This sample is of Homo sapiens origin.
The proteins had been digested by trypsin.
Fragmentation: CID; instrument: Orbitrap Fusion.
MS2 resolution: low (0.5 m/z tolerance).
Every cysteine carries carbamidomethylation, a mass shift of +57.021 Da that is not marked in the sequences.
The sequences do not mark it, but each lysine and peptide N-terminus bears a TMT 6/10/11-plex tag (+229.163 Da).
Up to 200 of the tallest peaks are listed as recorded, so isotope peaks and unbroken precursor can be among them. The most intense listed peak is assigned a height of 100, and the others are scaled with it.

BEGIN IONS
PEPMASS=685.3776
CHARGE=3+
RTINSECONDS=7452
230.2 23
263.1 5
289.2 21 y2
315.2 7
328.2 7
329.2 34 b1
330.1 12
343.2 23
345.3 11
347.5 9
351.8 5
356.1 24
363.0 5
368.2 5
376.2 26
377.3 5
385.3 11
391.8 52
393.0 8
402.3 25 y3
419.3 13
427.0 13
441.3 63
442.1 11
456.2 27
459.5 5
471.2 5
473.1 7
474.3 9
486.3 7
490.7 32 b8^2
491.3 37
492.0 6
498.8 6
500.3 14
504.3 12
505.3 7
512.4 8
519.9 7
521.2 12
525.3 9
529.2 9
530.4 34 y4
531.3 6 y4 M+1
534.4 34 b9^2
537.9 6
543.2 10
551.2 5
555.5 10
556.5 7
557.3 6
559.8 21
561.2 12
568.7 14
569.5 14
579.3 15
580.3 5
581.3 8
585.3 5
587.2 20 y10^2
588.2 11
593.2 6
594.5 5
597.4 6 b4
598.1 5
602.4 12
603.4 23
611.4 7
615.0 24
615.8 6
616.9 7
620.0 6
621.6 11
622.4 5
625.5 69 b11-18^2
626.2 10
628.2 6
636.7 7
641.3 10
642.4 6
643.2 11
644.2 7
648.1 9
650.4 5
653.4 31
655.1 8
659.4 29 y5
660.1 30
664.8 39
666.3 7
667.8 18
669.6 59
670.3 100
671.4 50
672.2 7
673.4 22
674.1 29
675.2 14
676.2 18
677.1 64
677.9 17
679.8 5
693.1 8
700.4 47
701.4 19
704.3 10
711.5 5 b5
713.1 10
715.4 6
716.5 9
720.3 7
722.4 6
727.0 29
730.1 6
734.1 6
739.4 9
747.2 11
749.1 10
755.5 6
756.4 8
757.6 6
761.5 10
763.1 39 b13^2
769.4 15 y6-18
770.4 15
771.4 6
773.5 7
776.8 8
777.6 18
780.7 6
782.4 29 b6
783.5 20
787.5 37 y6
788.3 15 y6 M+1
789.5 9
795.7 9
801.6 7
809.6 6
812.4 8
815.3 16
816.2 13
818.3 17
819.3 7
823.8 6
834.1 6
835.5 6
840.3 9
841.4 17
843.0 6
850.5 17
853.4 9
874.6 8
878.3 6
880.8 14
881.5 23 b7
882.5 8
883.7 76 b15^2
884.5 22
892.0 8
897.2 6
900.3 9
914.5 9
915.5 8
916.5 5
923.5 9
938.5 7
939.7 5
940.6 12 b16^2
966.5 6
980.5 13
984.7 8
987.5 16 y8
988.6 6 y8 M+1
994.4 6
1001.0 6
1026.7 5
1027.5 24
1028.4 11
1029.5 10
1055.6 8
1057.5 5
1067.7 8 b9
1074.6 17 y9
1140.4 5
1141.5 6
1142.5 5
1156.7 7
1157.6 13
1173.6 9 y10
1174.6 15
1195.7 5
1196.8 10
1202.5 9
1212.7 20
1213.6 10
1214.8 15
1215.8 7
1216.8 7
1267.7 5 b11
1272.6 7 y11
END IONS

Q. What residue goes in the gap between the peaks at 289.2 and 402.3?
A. Peak-to-peak difference 113.1; matches leucine or isoleucine (L/I), residue mass 113.1.

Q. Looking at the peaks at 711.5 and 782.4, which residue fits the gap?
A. A gap of 70.9 fits alanine (A), residue mass 71.0.

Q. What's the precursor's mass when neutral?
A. 2053.111 Da, found by subtracting 1.00728 from the m/z and multiplying the difference by 3.

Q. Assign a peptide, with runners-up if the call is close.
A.
- VPGNNAVVSSLQEQLNR - very strong, 99%

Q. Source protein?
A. Rho GTPase-activating protein 23 (ARHGAP23, Q9P227), residues 943 to 959.

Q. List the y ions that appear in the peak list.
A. y2, y3, y4, y5, y6, y8, y9, y10 and y11.

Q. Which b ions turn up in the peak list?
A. b1, b4, b5, b6, b7, b8, b9, b11, b13, b15 and b16.